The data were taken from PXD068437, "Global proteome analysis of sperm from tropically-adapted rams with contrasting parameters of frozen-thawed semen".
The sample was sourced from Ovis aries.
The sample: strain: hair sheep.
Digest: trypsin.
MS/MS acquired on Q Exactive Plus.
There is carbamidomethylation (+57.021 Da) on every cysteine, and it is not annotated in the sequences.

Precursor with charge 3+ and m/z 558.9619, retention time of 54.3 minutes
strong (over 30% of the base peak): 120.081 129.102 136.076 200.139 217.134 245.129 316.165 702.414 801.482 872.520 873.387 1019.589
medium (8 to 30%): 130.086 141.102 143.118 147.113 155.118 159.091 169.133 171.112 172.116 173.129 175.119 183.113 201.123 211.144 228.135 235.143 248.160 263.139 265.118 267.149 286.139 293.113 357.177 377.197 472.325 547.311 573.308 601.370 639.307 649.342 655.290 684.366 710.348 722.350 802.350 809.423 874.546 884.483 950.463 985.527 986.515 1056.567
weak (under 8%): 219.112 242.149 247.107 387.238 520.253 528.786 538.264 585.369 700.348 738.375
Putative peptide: NLEYVATSIHEAVTK - 0.99
Modifications: none
Precursor mass error: +0.8 ppm
Matched intensity: 25%
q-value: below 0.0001
Protein: Glutamic-oxaloacetic transaminase 1 (GOT1, A0AC11CHE6)
Protein's organism: Ovis aries
Observed mass: 1673.864 Da
Stretches of unproven order: N1-L2, Y4-V5, S8-I9, E11-V13
Ions assigned: 147.113 = y1; 248.160 = y2; 547.311 = y5; 684.366 = y6; 884.483 = y8; 985.527 = y9; 1056.567 = y10; 528.786 = y10^2+; 228.135 = b2; 357.177 = b3; 129.102 = y1-H2O; 130.086 = y1-NH3; 201.123 = y4-NH3^2+; 200.139 = a2; 136.076 = Y immonium